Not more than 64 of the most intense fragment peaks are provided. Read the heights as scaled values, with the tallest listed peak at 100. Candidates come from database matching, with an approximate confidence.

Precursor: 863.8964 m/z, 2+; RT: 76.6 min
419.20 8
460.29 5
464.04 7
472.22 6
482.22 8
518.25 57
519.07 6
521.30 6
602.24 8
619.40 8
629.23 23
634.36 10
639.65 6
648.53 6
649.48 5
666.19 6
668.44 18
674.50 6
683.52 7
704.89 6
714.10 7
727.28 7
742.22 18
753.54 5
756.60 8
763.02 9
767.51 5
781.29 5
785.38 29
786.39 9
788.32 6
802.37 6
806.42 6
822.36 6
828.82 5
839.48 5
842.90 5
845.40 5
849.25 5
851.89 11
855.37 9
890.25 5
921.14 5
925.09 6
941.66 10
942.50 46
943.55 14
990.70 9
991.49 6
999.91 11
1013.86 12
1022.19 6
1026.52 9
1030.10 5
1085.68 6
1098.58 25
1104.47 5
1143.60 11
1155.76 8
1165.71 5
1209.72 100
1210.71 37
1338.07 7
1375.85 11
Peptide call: ESSDVPAVSLLGGYSMD, probability 99%
Modified residues: none
Formula: C73H115N17O29S
Share of listed intensity explained: 57%
Bond coverage: 8 of 16
Protein: Phosphoribosylformylglycinamidine cyclo-ligase (purM, U1FBQ0)
Measured neutral mass: 1725.778 Da
Stretches of unproven order: E1-D4, P6-V8, G13-Y14, S15-D17
Fragment assignments: 629.23 = y6; 742.22 = y7; 855.37 = y8; 942.50 = y9; 1209.72 = y12; 419.20 = b4; 518.25 = b5; 785.38 = b8; 1098.58 = b11; 1155.76 = b12; 1375.85 = b14; 668.44 = b7-H2O; 767.51 = b8-H2O; 519.07 = b5 13C; 786.39 = b8 13C; 943.55 = y9 13C; 1210.71 = y12 13C

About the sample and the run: The biological source of the sample is Cutibacterium granulosum DSM 20700. Proteins were proteolysed with trypsin. Run on Orbitrap Fusion Lumos, fragmented with CID. Fragment tolerance: 0.5 m/z.